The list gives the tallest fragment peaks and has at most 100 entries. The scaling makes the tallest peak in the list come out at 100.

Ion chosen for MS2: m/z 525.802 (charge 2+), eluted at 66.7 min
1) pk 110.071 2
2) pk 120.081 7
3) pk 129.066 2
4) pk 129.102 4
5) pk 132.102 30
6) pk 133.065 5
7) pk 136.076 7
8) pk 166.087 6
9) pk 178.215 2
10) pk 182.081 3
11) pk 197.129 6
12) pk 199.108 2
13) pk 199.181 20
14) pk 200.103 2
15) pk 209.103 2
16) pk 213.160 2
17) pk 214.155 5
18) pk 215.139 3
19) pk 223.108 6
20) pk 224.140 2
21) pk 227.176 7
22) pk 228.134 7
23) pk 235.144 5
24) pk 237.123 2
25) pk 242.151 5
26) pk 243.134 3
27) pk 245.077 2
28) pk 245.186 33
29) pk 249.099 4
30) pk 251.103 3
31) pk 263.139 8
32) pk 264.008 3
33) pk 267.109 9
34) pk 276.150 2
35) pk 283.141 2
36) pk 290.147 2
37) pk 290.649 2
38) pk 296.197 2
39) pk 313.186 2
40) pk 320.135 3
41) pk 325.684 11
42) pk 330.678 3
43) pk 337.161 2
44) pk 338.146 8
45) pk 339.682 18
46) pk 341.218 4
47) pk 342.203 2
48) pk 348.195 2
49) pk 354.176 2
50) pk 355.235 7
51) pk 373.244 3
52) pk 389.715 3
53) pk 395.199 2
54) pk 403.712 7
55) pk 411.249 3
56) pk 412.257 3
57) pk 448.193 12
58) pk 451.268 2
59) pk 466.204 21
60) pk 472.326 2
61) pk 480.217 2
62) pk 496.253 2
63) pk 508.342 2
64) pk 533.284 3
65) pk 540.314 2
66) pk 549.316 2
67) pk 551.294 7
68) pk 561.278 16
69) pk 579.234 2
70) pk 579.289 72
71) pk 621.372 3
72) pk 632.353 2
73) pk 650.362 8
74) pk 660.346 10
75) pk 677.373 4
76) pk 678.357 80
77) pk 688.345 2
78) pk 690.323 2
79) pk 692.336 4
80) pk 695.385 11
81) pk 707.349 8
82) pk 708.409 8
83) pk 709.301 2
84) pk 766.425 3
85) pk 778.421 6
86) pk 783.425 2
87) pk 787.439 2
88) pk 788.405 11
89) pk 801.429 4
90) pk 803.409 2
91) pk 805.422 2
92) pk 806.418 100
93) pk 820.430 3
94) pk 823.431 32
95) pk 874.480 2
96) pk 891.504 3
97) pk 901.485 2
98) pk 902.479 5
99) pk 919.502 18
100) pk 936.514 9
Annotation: [(110.071, "imm(H)"), (132.102, "y1"), (200.103, "int AQ"), (209.103, "int HA"), (213.160, "int LV"), (214.155, "int QL-CO"), (228.134, "int VQ"), (242.151, "int QL"), (245.186, "y2"), (249.099, "b2-H2O"), (267.109, "b2"), (290.147, "b5^2+"), (313.186, "int AQL"), (320.135, "b3-H2O"), (330.678, "b6-H2O^2+"), (337.161, "int HAQ"), (338.146, "b3"), (339.682, "b6^2+"), (341.218, "int QLV"), (355.235, "y3-H2O"), (373.244, "y3"), (395.199, "b7-NH3^2+"), (403.712, "b7^2+"), (412.257, "int AQLV"), (448.193, "b4-H2O"), (466.204, "b4"), (551.294, "a5"), (561.278, "b5-H2O"), (579.289, "b5"), (650.362, "a6"), (660.346, "b6-H2O"), (678.357, "b6"), (778.421, "a7"), (788.405, "b7-H2O"), (806.418, "b7"), (891.504, "a8"), (901.485, "b8-H2O"), (902.479, "b8-NH3"), (919.502, "b8")]
Proposed sequence: EHAQLVQII, almost certain, 99%
Mods: none
Chemical formula: C47H79N13O14
Bond coverage: 7 of 8
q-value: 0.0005
Protein: Peroxisome proliferator-activated receptor alpha (PPARA, Q07869)
Precursor neutral mass: 1049.589 Da
Order taken from the database: E1-H2
Likely also present: ILDSGIYRI, charge 2, m/z 525.30; its peaks: b2 227.176, b3 342.203, y3 451.268, y5 621.372, y6 708.409, y7 823.431, y8 936.514

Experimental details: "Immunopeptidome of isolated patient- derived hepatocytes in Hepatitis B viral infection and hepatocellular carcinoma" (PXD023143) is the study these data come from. The material is from Homo sapiens. Experimental condition: extract: HLA-I bound peptides (immunoprecipitation). Sample preparation did not include digestion with a protease. The instrument was Orbitrap Fusion Lumos, and the fragmentation method was HCD.